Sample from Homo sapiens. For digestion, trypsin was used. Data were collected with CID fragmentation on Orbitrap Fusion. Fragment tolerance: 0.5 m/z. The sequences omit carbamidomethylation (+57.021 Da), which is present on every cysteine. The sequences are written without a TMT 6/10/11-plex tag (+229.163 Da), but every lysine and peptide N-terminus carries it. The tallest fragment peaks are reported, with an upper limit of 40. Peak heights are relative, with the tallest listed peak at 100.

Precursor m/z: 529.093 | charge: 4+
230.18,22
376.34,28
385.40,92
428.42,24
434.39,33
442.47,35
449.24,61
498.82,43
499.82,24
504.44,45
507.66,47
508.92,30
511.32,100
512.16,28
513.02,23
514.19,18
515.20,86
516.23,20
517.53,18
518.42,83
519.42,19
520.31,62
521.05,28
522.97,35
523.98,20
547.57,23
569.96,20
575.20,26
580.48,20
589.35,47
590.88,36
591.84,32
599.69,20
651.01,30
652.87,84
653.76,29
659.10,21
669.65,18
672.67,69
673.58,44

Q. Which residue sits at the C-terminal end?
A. Lysine [K].

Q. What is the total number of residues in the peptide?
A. Length: 11 residues.

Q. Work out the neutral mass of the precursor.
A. It is 2112.343 Da, since (m/z − 1.00728) × 4 gives that value.

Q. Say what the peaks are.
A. 376.34 y1 +K, 504.44 y2 +Q, 672.67 y4 +PA, 385.40 y5++ +P, 449.24 b6+++

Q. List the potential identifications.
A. TKKPTTPPAQK (99%)

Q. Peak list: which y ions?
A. y1, y2, y4 and y5.

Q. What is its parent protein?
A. Zinc finger protein 64 (ZFP64, Q9NTW7), residues 132 to 142.

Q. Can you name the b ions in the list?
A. b6.